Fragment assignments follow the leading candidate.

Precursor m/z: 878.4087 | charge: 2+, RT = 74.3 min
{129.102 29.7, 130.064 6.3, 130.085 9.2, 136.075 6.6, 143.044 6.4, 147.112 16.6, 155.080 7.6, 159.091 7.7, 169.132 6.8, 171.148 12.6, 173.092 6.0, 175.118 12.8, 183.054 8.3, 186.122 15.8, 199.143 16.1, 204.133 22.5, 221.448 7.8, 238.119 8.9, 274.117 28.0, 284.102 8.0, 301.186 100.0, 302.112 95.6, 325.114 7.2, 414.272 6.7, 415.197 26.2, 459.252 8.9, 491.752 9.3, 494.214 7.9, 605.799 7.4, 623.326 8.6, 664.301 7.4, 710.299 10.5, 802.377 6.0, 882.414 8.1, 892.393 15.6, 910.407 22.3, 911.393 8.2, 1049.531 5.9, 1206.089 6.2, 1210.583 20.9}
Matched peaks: y1+ +K (147.112), y2+ +G (204.133), y3+ +P (301.186), y4+ +L (414.272), y9++ (491.752), y11+ +PM (1210.583), y11++ (605.799), b2+ +[Formyl]-SW (302.112), b3+ +L (415.197), b7+ (911.393), y1-H2O+ (129.102), y1-NH3+ (130.085), y2-H2O+ (186.122), b2-H2O+ (284.102), a2+ (274.117), PG internal (155.080), PMHQ internal (494.214), immonium W (159.091)
Hits:
- [Formyl]-SWLMPMHQTDSLPGK: moderate, 75%
- S[Formyl]WLMPMHQTDSLPGK: very weak, 10%
Too few site-determining ions to place the modification firmly.
Protein match: Putative Nitrite oxidoreductase, alpha subunit (NITMOv2_4033, A0A0K2GIJ5)
Protein positions: 1059-1073
Species: Nitrospira moscoviensis
Observed mass: 1754.803 Da

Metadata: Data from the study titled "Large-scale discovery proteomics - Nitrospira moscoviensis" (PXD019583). Taxon: Nitrospira moscoviensis. Enzyme used for proteolysis: trypsin. Acquisition was done on Q Exactive.